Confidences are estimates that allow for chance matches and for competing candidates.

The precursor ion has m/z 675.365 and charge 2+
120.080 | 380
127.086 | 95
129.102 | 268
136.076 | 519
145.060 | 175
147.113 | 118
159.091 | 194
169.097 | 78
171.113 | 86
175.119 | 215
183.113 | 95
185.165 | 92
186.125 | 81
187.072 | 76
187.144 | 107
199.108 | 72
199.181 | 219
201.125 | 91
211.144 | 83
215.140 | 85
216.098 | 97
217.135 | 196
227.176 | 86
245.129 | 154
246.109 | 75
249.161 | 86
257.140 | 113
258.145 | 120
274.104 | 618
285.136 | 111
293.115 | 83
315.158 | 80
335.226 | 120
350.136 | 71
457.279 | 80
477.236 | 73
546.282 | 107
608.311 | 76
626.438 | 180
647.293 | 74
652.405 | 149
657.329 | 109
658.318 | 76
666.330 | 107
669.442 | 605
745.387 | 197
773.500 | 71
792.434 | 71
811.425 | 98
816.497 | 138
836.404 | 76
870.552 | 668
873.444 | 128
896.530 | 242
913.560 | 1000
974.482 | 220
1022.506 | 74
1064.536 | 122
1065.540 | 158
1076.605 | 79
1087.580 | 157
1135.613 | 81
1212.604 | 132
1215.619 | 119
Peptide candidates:
* SGEYPFPLIK[Carbamyl]R, probable, 90%
Mods: carbamylation on K10 | Molecular formula: C63H96N16O17 | Theoretical neutral mass: 1348.7139 Da | Share of listed intensity explained: 51% | Cleavages seen: 6 of 10 | Organism: Mus musculus
Assigned peaks:
* 175.119 = y1 +R
* 669.442 = y5
* 335.226 = y5^2
* 816.497 = y6 +F
* 913.560 = y7 +P
* 457.279 = y7^2
* 1076.605 = y8 +Y
* 145.060 = b2 +SG
* 274.104 = b3 +E
* 652.405 = y5-17
* 896.530 = y7-17
* 246.109 = a3
* 187.072 = int. GE
* 199.181 = int. LI-28
* 211.144 = int. PL
* 217.135 = int. PF-28
* 227.176 = int. LI
* 245.129 = int. PF
* 293.115 = int. EY
* 350.136 = int. GEY
* 120.080 = Imm-F
* 136.076 = Imm-Y

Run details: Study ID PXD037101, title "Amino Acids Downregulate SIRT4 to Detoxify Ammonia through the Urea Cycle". The sample analysed here came from Mus musculus. Cleaved with trypsin. Fragment spectra were generated by HCD and measured on Orbitrap Fusion Lumos.